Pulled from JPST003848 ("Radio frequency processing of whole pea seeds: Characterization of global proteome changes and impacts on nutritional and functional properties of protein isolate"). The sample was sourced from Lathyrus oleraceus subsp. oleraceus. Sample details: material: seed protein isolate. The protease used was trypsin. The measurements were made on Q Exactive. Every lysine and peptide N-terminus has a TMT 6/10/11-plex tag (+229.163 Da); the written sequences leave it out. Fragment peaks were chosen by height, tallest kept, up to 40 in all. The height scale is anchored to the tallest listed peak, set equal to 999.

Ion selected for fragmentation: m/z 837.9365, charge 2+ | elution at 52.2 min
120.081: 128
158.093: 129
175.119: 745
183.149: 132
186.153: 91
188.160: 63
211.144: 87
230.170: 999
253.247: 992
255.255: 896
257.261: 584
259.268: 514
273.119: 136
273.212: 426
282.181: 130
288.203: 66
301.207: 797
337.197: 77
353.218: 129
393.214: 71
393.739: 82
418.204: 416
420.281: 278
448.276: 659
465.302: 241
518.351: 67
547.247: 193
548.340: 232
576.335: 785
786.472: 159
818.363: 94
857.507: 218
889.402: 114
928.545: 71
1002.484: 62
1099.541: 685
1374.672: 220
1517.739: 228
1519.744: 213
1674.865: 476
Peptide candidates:
- AFQPLAAAEEGADR, probability 99%
Monoisotopic mass: 1673.8576 Da
Precursor mass error: +0.5 ppm
Intensity explained: 67%
Cleavages seen: 10 of 13
Species: Pisum sativum
Observed mass: 1673.858 Da
Stretches of unproven order: A8-E9, G11-D13
Peaks accounted for: y1 (175.12), y4 (418.20), y5 (547.25), y8 (818.36), y9 (889.40), y10 (1002.48), y11 (1099.54), y13 (1374.67), b1 (301.21), b2 (448.28), b3 (576.34), b5 (786.47), b6 (857.51), b7 (928.55), y1-NH3 (158.09), y2-NH3 (273.12), a1 (273.21), a2 (420.28), a3 (548.34), precursor (1674.87), int(PL-CO) (183.15), int(PL) (211.14), int(PLA) (282.18), int(PLAA) (353.22), Imm-F (120.08), intact tag (230.17)